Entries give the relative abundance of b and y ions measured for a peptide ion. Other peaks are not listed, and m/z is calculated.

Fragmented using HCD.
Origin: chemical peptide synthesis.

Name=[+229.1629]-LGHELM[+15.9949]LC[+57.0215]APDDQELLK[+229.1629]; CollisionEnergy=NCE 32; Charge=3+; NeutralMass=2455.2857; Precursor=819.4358
No.  mass/charge  Height [%]  ion
1  269.171  3.0  b3++
2  333.692  19.0  b4++
3  343.254  3.0  b1
4  376.276  42.0  y1
5  390.234  31.0  b5++
6  400.276  2.0  b2
7  463.752  100.0  b6++
8  489.360  42.0  y2
9  520.294  32.0  b7++
10  537.335  10.0  b3
11  593.829  19.0  y8++
12  600.309  21.0  b8++
13  602.444  32.0  y3
14  629.348  4.0  y9++
15  635.828  9.0  b9++
16  666.377  15.0  b4
17  731.486  19.0  y4
18  741.868  1.0  b11++
19  779.461  14.0  b5
20  799.381  4.0  b12++
21  859.545  11.0  y5
22  863.411  2.0  b13++
23  926.497  8.0  b6
24  927.932  4.0  b14++
25  974.572  9.0  y6
26  1039.581  6.0  b7
27  1089.599  6.0  y7
28  1186.652  39.0  y8
29  1199.611  6.0  b8
30  1257.689  8.0  y9
31  1270.649  10.0  b9
32  1417.719  3.0  y10
33  1530.803  1.0  y11

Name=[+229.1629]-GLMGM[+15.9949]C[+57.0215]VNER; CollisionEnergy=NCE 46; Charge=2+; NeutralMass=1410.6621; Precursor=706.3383
No.  mass/charge  Height [%]  ion
1  175.119  100.0  y1
2  287.192  67.0  b1
3  304.162  13.0  y2
4  400.276  70.0  b2
5  418.204  10.0  y3
6  517.273  36.0  y4
7  531.316  46.0  b3
8  588.338  80.0  b4
9  677.304  17.0  y5
10  735.373  5.0  b5
11  895.404  1.0  b6
12  1108.515  2.0  b8

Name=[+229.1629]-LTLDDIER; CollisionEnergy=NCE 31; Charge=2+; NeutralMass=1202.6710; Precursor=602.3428
No.  mass/charge  Height [%]  ion
1  175.119  57.0  y1
2  304.162  4.0  y2
3  343.254  20.0  b1
4  417.246  79.0  y3
5  444.302  9.0  b2
6  532.273  46.0  y4
7  557.386  7.0  b3
8  647.299  4.0  y5
9  672.413  45.0  b4
10  760.384  6.0  y6
11  787.440  100.0  b5
12  861.431  25.0  y7
13  900.524  20.0  b6
14  1029.567  30.0  b7

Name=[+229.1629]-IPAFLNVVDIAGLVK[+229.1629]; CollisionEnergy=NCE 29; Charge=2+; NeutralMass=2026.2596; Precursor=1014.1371
No.  mass/charge  Height [%]  ion
1  343.254  100.0  b1
2  376.276  29.0  y1
3  475.344  11.0  y2
4  511.344  6.0  b3
5  588.428  3.0  y3
6  645.450  17.0  y4
7  658.413  10.0  b4
8  716.487  17.0  y5
9  771.497  8.0  b5
10  829.571  23.0  y6
11  843.014  42.0  y14++
12  885.540  5.0  b6
13  944.598  17.0  y7
14  984.608  9.0  b7
15  1043.666  19.0  y8
16  1083.676  8.0  b8
17  1142.735  6.0  y9
18  1198.703  18.0  b9
19  1256.778  15.0  y10
20  1311.787  7.0  b10
21  1369.862  8.0  y11
22  1382.824  7.0  b11
23  1439.846  3.0  b12
24  1516.930  3.0  y12
25  1552.930  7.0  b13
26  1651.998  6.0  b14
27  1685.020  74.0  y14

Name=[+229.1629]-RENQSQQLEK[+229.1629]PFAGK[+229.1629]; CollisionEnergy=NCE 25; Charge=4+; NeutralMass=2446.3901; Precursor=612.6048
No.  mass/charge  Height [%]  ion
1  258.161  13.0  b2++
2  315.182  11.0  b3++
3  374.731  23.0  y5++
4  376.276  15.0  y1
5  422.727  19.0  b5++
6  433.297  25.0  y2
7  486.757  30.0  b6++
8  504.334  16.0  y3
9  550.786  22.0  b7++
10  553.360  46.0  y6++
11  567.321  100.0  b10+++
12  607.328  48.0  b8++
13  617.882  36.0  y7++
14  648.695  23.0  b12+++
15  671.849  35.0  b9++
16  672.374  47.0  b13+++
17  674.424  48.0  y8++
18  738.453  37.0  y9++
19  748.456  58.0  y5
20  802.482  22.0  y10++
21  845.998  8.0  y11++
22  850.478  16.0  b10++

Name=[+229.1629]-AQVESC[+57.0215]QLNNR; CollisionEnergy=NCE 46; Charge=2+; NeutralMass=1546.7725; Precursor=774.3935
No.  mass/charge  Height [%]  ion
1  175.119  66.0  y1
2  289.162  15.0  y2
3  301.207  63.0  b1
4  403.205  10.0  y3
5  429.266  100.0  b2
6  516.289  13.0  y4
7  528.334  40.0  b3
8  657.377  60.0  b4
9  744.409  21.0  b5
10  891.410  14.0  y7
11  904.440  10.0  b6
12  1020.453  5.0  y8
13  1032.498  9.0  b7

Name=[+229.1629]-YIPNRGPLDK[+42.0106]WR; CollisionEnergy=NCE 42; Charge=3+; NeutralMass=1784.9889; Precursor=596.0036
No.  mass/charge  Height [%]  ion
1  175.119  63.0  y1
2  361.198  12.0  y2
3  393.234  88.0  b1
4  428.737  6.0  y6++
5  437.261  17.0  b5++
6  457.248  5.0  y7++
7  465.772  5.0  b6++
8  506.318  100.0  b2
9  531.304  83.0  y3
10  535.299  4.0  y8++
11  570.840  5.0  b8++
12  628.353  66.0  b9++
13  640.847  13.0  y10++
14  646.331  23.0  y4
15  697.389  5.0  y11++
16  713.406  8.0  b10++
17  717.413  9.0  b4
18  759.415  12.0  y5
19  806.446  4.0  b11++
20  856.468  20.0  y6
21  913.489  31.0  y7
22  1255.700  2.0  b9

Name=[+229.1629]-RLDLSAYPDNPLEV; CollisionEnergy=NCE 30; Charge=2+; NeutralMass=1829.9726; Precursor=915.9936
No.  mass/charge  Height [%]  ion
1  457.266  25.0  y4
2  524.803  16.0  b7++
3  571.309  5.0  y5
4  573.329  3.0  b8++
5  614.382  25.0  b3
6  630.843  76.0  b9++
7  687.864  100.0  b10++
8  727.466  26.0  b4
9  736.391  75.0  b11++
10  783.388  15.0  y7
11  792.933  56.0  b12++
12  814.498  3.0  b5
13  857.454  92.0  b13++
14  885.536  18.0  b6
15  946.452  4.0  y8
16  1048.599  52.0  b7
17  1260.679  29.0  b9
18  1374.721  42.0  b10

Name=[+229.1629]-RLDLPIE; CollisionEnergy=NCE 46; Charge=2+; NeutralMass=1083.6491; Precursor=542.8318
No.  mass/charge  Height [%]  ion
1  148.060  9.4  y1
2  261.145  9.4  y2
3  358.197  6.2  y3
4  364.237  9.4  b4++
5  386.271  21.9  b1
6  412.763  31.2  b5++
7  499.355  6.2  b2
8  614.382  100.0  b3
9  727.466  21.9  b4

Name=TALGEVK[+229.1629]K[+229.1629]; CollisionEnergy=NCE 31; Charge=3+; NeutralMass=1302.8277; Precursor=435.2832
No.  mass/charge  Height [%]  ion
1  173.092  22.0  b2
2  286.176  1.0  b3
3  367.270  11.0  y2++
4  376.276  5.0  y1
5  416.805  17.0  y3++
6  481.326  15.0  y4++
7  509.837  100.0  y5++
8  566.379  70.0  y6++
9  601.897  6.0  y7++